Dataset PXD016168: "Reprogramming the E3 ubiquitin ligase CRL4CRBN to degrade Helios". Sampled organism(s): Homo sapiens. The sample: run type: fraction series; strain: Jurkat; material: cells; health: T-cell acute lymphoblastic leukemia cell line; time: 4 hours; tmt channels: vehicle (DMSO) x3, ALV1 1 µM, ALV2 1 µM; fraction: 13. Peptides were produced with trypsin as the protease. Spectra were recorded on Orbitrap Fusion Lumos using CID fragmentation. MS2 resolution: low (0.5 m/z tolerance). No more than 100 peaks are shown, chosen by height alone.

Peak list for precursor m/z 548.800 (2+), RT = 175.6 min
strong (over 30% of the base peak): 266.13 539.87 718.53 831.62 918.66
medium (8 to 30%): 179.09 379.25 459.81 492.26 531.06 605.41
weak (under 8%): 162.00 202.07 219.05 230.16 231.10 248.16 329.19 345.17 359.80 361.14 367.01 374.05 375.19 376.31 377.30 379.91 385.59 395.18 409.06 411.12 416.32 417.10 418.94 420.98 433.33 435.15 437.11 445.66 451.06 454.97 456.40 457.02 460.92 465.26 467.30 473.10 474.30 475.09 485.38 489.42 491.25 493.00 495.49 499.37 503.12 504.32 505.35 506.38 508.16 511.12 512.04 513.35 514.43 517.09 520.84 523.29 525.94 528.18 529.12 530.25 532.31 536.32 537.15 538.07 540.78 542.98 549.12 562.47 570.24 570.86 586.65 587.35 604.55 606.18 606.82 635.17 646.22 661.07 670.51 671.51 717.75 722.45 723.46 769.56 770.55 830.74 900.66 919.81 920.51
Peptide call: [+229.1629]-DFIILSC[+57.0215]
Estimated confidence: 99%
Modifications: a TMT 6/10/11-plex tag on the N-terminus and carbamidomethylation on C7
Chemical formula: C47[13C]4H82N9[15N]O14S
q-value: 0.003
Source protein: Regulator of nonsense transcripts 1 (UPF1, Q92900)
Location: 846-852
Protein's organism: Homo sapiens
Neutral mass: 1095.585 Da
Termini: one end was not made by the enzyme
Explained peaks: 179.09 = y1 | 248.16 = y2-H2O | 266.13 = y2 | 361.14 = y3-H2O | 379.25 = y3 | 492.26 = y4 or b2 | 539.87 = prec-H2O++ | 605.41 = y5 or b3 | 718.53 = b4 | 831.62 = b5 | 918.66 = b6 | 919.81 = b6 iso1